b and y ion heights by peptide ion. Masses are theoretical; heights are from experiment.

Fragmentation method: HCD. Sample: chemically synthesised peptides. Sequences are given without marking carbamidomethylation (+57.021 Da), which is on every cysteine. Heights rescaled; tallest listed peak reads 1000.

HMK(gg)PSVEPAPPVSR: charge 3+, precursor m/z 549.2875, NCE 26
  (175.119,10) (y1)
  (229.640,10) (y4++)
  (262.151,10) (y2)
  (269.107,30) (b2)
  (278.166,680) (y5++)
  (313.685,20) (y6++)
  (348.168,10) (b5++)
  (362.211,460) (y7++)
  (397.703,90) (b6++)
  (458.272,140) (y4)
  (462.224,310) (b7++)
  (510.750,100) (b8++)
  (511.245,160) (b3)
  (546.269,260) (b9++)
  (555.325,810) (y5)
  (568.309,10) (y11++)
  (594.795,30) (b10++)
  (626.362,130) (y6)
  (692.856,20) (b12++)
  (695.329,50) (b5)
  (723.415,1000) (y7)
  (794.398,140) (b6)
  (852.457,80) (y8)
  (923.440,420) (b7)
  (951.526,10) (y9)
  (1091.530,110) (b9)

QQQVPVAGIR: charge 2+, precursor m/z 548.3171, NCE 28
  (175.119,30) (y1)
  (257.124,80) (b2)
  (306.695,60) (y6++)
  (345.224,20) (y3)
  (385.183,40) (b3)
  (416.262,40) (y4)
  (484.251,30) (b4)
  (515.330,20) (y5)
  (612.383,1000) (y6)
  (711.451,120) (y7)
  (839.510,210) (y8)

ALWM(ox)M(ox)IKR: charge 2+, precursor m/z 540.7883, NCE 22
  (175.119,240) (y1)
  (185.128,120) (b2)
  (303.214,60) (y2)
  (371.208,50) (b3)
  (416.298,50) (y3)
  (448.728,1000) (y6++)
  (505.270,190) (y7++)
  (563.333,30) (y4)
  (665.279,50) (b5)
  (710.369,140) (y5)
  (778.363,100) (b6)
  (896.448,230) (y6)
  (906.458,60) (b7)

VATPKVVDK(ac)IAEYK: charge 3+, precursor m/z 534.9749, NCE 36
  (147.113,390) (y1)
  (171.113,790) (b2)
  (272.160,110) (b3)
  (310.176,1000) (y2)
  (397.226,20) (y6++)
  (405.740,50) (b8++)
  (439.219,170) (y3)
  (497.308,70) (b5)
  (510.256,860) (y4)
  (596.377,100) (b6)
  (617.856,240) (y10++)
  (623.340,380) (y5)
  (666.382,390) (y11++)
  (695.445,50) (b7)
  (716.906,130) (y12++)
  (752.424,20) (y13++)
  (793.445,330) (y6)
  (810.472,160) (b8)
  (908.472,370) (y7)
  (980.578,30) (b9)
  (1007.541,640) (y8)
  (1106.609,570) (y9)
  (1234.704,160) (y10)
  (1331.757,30) (y11)

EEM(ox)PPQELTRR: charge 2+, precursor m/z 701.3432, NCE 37
  (175.119,480) (y1)
  (259.092,290) (b2)
  (331.220,40) (y2)
  (401.730,20) (y6++)
  (406.128,60) (b3)
  (432.268,30) (y3)
  (450.257,250) (y7++)
  (498.783,1000) (y8++)
  (545.352,90) (y4)
  (572.301,110) (y9++)
  (636.822,40) (y10++)
  (674.394,60) (y5)
  (802.453,30) (y6)
  (899.506,140) (y7)
  (996.559,140) (y8)

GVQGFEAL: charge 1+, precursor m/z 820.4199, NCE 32
  (132.102,280) (y1)
  (157.097,460) (b2)
  (203.139,240) (y2)
  (285.156,650) (b3)
  (332.182,140) (y3)
  (342.177,1000) (b4)
  (479.250,130) (y4)
  (489.246,370) (b5)
  (618.288,200) (b6)
  (664.330,210) (y6)
  (689.325,160) (b7)

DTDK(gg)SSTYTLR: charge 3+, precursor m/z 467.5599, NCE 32
  (175.119,270) (y1)
  (195.129,30) (y3++)
  (217.082,220) (b2)
  (276.661,50) (y4++)
  (288.203,230) (y2)
  (327.184,20) (y5++)
  (332.109,40) (b3)
  (389.251,1000) (y3)
  (535.285,70) (y8++)
  (552.314,880) (y4)
  (574.247,40) (b4)
  (653.362,430) (y5)
  (740.394,290) (y6)
  (827.426,410) (y7)

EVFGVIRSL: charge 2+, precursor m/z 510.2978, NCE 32
  (219.134,20) (y2)
  (229.118,180) (b2)
  (294.197,20) (y5++)
  (375.235,140) (y3)
  (376.187,10) (b3)
  (396.242,60) (y7++)
  (433.208,20) (b4)
  (488.319,560) (y4)
  (587.388,220) (y5)
  (644.409,980) (y6)
  (791.477,1000) (y7)

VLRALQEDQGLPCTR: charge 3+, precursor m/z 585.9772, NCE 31
  (175.119,20) (y1)
  (213.160,20) (b2)
  (267.129,250) (y4++)
  (276.167,20) (y2)
  (323.671,10) (y5++)
  (341.224,30) (b6++)
  (369.261,30) (b3)
  (405.745,20) (b7++)
  (436.197,50) (y3)
  (440.298,20) (b4)
  (463.259,50) (b8++)
  (527.288,20) (b9++)
  (533.250,1000) (y4)
  (553.382,110) (b5)
  (555.799,130) (b10++)
  (646.334,60) (y5)
  (681.441,140) (b6)
  (703.356,330) (y6)
  (772.386,20) (y13++)
  (810.483,80) (b7)
  (831.414,80) (y7)
  (925.510,130) (b8)
  (946.441,40) (y8)
  (1053.569,20) (b9)
  (1075.484,20) (y9)
  (1110.590,240) (b10)
  (1223.674,40) (b11)

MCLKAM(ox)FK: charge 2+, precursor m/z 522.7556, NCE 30
  (147.113,747) (y1)
  (292.078,976) (b2)
  (294.181,410) (y2)
  (377.220,72) (y6++)
  (405.162,169) (b3)
  (441.217,133) (y3)
  (457.235,1000) (y7++)
  (512.254,482) (y4)
  (533.257,60) (b4)
  (604.295,133) (b5)
  (640.349,566) (y5)
  (751.330,205) (b6)
  (753.433,952) (y6)
  (898.398,133) (b7)
  (913.463,385) (y7)

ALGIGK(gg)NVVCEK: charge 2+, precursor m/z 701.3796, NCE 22
  (147.113,200) (y1)
  (242.150,200) (b3)
  (355.234,130) (b4)
  (436.186,370) (y3)
  (524.266,140) (y8++)
  (535.254,130) (y4)
  (580.808,480) (y9++)
  (609.319,1000) (y10++)
  (748.366,230) (y6)
  (867.505,160) (b8)
  (966.573,260) (b9)
  (990.504,160) (y7)
  (1047.525,800) (y8)
  (1217.631,220) (y10)
  (1255.646,180) (b11)

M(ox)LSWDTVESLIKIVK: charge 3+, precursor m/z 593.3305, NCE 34
  (147.113,440) (y1)
  (246.181,310) (y2)
  (261.127,840) (b2)
  (300.726,30) (y5++)
  (348.159,250) (b3)
  (357.268,50) (y6++)
  (359.265,250) (y3)
  (400.784,200) (y7++)
  (465.305,140) (y8++)
  (487.360,480) (y4)
  (514.839,130) (y9++)
  (534.238,30) (b4)
  (565.363,170) (y10++)
  (600.444,470) (y5)
  (622.877,300) (y11++)
  (649.265,150) (b5)
  (713.528,210) (y6)
  (715.916,150) (y12++)
  (750.313,160) (b6)
  (759.432,300) (y13++)
  (800.560,710) (y7)
  (815.974,50) (y14++)
  (849.381,30) (b7)
  (929.603,1000) (y8)
  (1028.671,230) (y9)
  (1129.719,150) (y10)
  (1244.746,280) (y11)

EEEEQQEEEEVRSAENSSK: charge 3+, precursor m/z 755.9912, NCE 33
  (147.113,235) (y1)
  (234.145,210) (y2)
  (259.092,556) (b2)
  (321.177,222) (y3)
  (435.220,259) (y4)
  (439.720,185) (y8++)
  (489.254,309) (y9++)
  (553.775,247) (y10++)
  (564.262,136) (y5)
  (618.297,568) (y11++)
  (682.818,778) (y12++)
  (747.339,1000) (y13++)
  (811.369,864) (y14++)
  (875.398,568) (y15++)
  (939.919,407) (y16++)
  (1004.440,284) (y17++)
  (1106.544,161) (y10)

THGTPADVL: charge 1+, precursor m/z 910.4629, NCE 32
  (239.114,820) (b2)
  (296.135,520) (b3)
  (397.183,1000) (b4)
  (514.287,840) (y5)
  (565.273,130) (b6)
  (615.335,90) (y6)
  (680.300,360) (b7)
  (779.368,320) (b8)
  (809.415,140) (y8)